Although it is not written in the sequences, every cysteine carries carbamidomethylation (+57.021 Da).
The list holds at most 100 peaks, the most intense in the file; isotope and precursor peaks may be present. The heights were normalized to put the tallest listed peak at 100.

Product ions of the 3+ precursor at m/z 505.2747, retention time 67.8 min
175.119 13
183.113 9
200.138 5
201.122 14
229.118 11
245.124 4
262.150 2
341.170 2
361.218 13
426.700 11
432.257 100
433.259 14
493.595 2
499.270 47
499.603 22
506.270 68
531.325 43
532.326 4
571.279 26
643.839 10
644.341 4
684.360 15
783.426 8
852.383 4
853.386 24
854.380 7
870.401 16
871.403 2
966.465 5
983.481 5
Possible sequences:
  QVERADGNLVAVSR, 0.99
Elemental formula: C62H108N22O22 | Monoisotopic mass: 1512.8009 Da | Precursor mass error: +0.9 ppm | Explained intensity: 76% | Protein's organism: Pseudomonas putida | Observed mass: 1512.802 Da | Order not shown by the fragments: Q1-V2, E3-N8
Fragment matches:
| m/z | ion |
|---|---|
| 175.119 | y(1)+ |
| 200.138 | a(2)+ |
| 201.122 | int VE-CO |
| 229.118 | int VE |
| 245.124 | y(2)-NH3+ |
| 262.150 | y(2)+ |
| 341.170 | b(6)-H2O++ |
| 361.218 | y(3)+ |
| 426.700 | b(8)-H2O++ |
| 432.257 | y(4)+ |
| 433.259 | y(4)+ isotope |
| 499.270 | parent-H2O+++ |
| 499.603 | parent-H2O+++ isotope |
| 531.325 | y(5)+ |
| 532.326 | y(5)+ isotope |
| 643.839 | y(12)++ |
| 644.341 | y(12)++ isotope |
| 684.360 | y(13)-H2O++ |
| 852.383 | b(8)-H2O+ |
| 853.386 | b(8)-NH3+ |
| 870.401 | b(8)+ |
| 871.403 | b(8)+ isotope |
| 966.465 | b(9)-NH3+ |
| 983.481 | b(9)+ |

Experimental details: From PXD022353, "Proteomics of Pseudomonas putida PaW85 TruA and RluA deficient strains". organism=Pseudomonas putida KT2440. Sample details: strain: PaW85 (KT2440 isogenic); material: whole cells; genotype: wild type; medium: M9 glucose + casamino acids; time: mid-log phase. Digest: trypsin. Which instrument? LTQ Orbitrap XL.